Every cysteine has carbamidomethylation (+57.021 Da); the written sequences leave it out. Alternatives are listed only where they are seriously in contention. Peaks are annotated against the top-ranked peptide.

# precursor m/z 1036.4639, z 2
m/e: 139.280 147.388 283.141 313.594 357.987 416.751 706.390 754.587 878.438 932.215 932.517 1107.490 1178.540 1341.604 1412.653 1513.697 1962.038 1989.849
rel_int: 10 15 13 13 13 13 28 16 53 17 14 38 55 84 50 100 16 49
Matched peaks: 706.390 y6 | 878.438 y8 | 1107.490 y10 | 1178.540 y11 | 1341.604 y12 | 1412.653 y13 | 1513.697 y14
Possible peptides:
1. EENSVTAYANDGDAEIFAR (probable, 90%)
Calculated mass: 2070.9130 Da
Matched intensity: 69%
Bonds covered: 7 of 18
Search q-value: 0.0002
Order taken from the database: E1-V5, N10-D11, G12-D13, A14-R19

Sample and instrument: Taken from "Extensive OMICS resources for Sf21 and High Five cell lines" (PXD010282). Species in the dataset: Spodoptera frugiperda and Trichoplusia ni. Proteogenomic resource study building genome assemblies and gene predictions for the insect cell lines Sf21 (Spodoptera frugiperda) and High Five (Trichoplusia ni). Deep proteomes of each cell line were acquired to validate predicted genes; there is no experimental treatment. Sample conditions: strain: High Five; material: cells; extract: tryptic peptides, high pH reversed-phase prefractionated; method: MaxQuant Andromeda peak list, HCD FTMS. The proteins were cleaved with trypsin. Where isotope peaks gave a fragment's charge, it was converted to its singly charged m/z.